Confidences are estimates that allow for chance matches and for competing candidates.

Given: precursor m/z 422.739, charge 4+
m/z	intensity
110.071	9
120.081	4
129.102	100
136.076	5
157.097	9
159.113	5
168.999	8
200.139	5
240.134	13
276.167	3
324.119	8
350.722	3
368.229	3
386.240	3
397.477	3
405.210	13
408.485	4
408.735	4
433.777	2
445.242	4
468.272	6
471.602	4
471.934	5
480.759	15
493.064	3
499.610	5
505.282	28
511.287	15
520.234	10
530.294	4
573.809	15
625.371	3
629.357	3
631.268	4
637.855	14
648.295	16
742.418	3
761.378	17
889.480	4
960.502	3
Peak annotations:
m/z 276.167: y2
m/z 405.210: y3
m/z 520.234: y4
m/z 648.295: y5
m/z 761.378: y6
m/z 889.480: y7
m/z 445.242: y7++
m/z 960.502: y8
m/z 480.759: y8++
m/z 530.294: y9++
m/z 573.809: y10++
m/z 637.855: y11++
m/z 468.272: y12+++
m/z 511.287: y13+++
m/z 408.485: y14++++
m/z 157.097: b2
m/z 629.357: b6
m/z 471.602: b13+++
m/z 631.268: y5-NH3
m/z 129.102: a2
m/z 200.139: internal AK
m/z 368.229: internal EKK-H2O
m/z 386.240: internal EKK
m/z 408.735: y14++++ iso1
m/z 471.934: b13+++ iso1
Sequence: GVEKKSVAKLQDERT (prob. 99%)
PTMs: none | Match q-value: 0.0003 | Observed mass: 1686.927 Da | Order not shown by the fragments: R14-T15

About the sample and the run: The study covers Escherichia coli and Homo sapiens. The sample: strain: A549; material: cells. There was no protease digestion in this experiment. Spectra from Orbitrap Exploris 480, fragmentation method HCD.